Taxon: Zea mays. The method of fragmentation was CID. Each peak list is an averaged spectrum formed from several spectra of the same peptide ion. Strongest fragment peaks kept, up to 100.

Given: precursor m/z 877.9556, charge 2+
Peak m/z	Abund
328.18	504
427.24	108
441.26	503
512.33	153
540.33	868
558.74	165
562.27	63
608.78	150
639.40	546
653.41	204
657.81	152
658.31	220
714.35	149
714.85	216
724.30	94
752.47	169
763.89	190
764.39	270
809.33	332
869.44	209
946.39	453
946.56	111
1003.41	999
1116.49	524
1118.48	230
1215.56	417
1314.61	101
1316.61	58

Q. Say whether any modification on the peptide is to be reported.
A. Yes, modified as follows: carbamidomethylation on C11 and carbamidomethylation on C12.

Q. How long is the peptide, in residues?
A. The peptide is 16 residues long.

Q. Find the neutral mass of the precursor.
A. The neutral mass is 1753.897 Da, from (m/z − 1.00728) × 2.

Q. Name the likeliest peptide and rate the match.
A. VEVLVVIGHSC[Carbamidomethyl]C[Carbamidomethyl]GGIR (0.99)

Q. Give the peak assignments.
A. 562.27 [y5] | 809.33 [y7 +SC[Carbamidomethyl]] | 946.39 [y8 +H] | 1003.41 [y9 +G] | 1116.49 [y10 +I] | 558.74 [y10(2+)] | 1215.56 [y11 +V] | 1314.61 [y12 +V] | 657.81 [y12(2+)] | 714.35 [y13(2+) +L] | 763.89 [y14(2+) +V] | 328.18 [b3 +VEV] | 441.26 [b4 +L] | 540.33 [b5 +V] | 639.40 [b6 +V] | 752.47 [b7 +I] | 946.56 [b9 +GH] | 512.33 [a5] | 869.44 [precursor-NH3(2+)] | 658.31 [y12(2+) isotope] | 714.85 [y13(2+) isotope] | 764.39 [y14(2+) isotope]

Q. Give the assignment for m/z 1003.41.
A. m/z 1003.41 is due to y9, that is, the last 9 residues (GHSCCGGIR), charge 1+.

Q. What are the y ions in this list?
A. y5, y7, y8, y9, y10, y11, y12, y13 and y14.